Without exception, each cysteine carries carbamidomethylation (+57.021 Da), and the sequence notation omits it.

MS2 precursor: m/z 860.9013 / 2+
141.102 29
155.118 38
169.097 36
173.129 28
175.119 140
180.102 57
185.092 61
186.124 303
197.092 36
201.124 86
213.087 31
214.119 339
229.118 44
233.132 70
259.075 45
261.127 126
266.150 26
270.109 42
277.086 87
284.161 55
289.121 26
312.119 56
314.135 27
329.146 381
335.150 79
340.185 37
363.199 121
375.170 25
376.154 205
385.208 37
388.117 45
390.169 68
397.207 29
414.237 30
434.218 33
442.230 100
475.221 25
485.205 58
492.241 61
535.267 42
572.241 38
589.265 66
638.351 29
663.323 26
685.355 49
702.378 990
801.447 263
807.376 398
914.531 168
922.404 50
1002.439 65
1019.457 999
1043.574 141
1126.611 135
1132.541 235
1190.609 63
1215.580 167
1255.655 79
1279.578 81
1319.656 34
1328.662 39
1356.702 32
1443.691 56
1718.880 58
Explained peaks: y1 +R at 175.119; y2 +C at 335.150; y3 +V at 434.218; y4 +T at 535.267; y5 +Q at 663.323; y7 +GS at 807.376; y8 +D at 922.404; y9 +P at 1019.457; y10 +L at 1132.541; y11 +M[Oxidation] at 1279.578; b2 +NV at 214.119; b3 +D at 329.146; b4 +I at 442.230; b5 +M[Oxidation] at 589.265; y9-NH3 at 1002.439; y11-CH4SO at 1215.580; y12-CH4SO at 1328.662; y13-CH4SO at 1443.691; b2-NH3 at 197.092; b3-NH3 at 312.119; b5-NH3 at 572.241; b6-CH4SO at 638.351; a2 at 186.124; a4 at 414.237; int(TV-CO) at 173.129; int(PD-CO) at 185.092; int(TV) at 201.124; int(PD) at 213.087; int(DI) at 229.118; int(IM[Oxidation]-CO) at 233.132; int(IM[Oxidation]) at 261.127; int(PDG) at 270.109; int(DIM[Oxidation]) at 376.154; int(VDIM[Oxidation]) at 475.221
Plausible peptides:
* NVDIM[Oxidation]LPDGSQTVCR, 99%
Mods: oxidation on M5
Chemical formula: C69H117N21O26S2
Theoretical neutral mass: 1719.7920 Da
Mass error: -2.3 ppm
Backbone bonds with an ion: 12 of 14
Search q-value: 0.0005
Residues whose order the peaks leave open: N1-V2, G9-S10

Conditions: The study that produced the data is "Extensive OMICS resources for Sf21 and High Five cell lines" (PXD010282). Species in the dataset: Spodoptera frugiperda and Trichoplusia ni. Conditions of this sample: strain: Sf21; material: cells; extract: tryptic peptides, high pH reversed-phase prefractionated; method: MaxQuant Andromeda peak list, HCD FTMS. Protein cleavage by trypsin. These are deconvoluted peaks, so an ion of higher charge, the precursor included, can appear at its 1+ m/z.